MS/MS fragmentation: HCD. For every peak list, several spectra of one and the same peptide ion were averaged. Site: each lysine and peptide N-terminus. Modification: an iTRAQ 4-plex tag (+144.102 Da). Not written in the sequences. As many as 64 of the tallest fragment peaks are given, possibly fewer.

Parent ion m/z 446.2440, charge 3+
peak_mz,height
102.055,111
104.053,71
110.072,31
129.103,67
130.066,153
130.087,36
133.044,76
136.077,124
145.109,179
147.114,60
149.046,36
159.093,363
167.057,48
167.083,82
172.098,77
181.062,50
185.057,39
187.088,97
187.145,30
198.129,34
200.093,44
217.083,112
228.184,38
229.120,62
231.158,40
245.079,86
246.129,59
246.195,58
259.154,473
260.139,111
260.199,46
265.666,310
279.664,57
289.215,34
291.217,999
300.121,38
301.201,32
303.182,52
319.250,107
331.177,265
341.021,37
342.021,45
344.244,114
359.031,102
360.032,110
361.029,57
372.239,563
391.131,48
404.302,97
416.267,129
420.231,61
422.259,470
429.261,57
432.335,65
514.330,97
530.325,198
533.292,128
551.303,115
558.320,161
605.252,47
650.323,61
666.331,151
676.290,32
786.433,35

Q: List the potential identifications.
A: NLWIDEMK (99%)

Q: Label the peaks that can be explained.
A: {"y1+": 291.217, "b2+": 372.239, "b1+": 259.154, "y2+": 422.259, "immonium W": 159.093, "a3+": 530.325, "whole tag": 145.109, "b3+": 558.320, "y4+": 666.331, "y3-H2O+": 533.292, "y3+": 551.303, "a2+": 344.244, "internal DE-CO": 217.083, "immonium E": 102.055, "internal DE": 245.079, "immonium M": 104.053, "internal ID": 229.120, "a1+": 231.158, "b5+": 786.433}

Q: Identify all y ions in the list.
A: y1, y2, y3 and y4.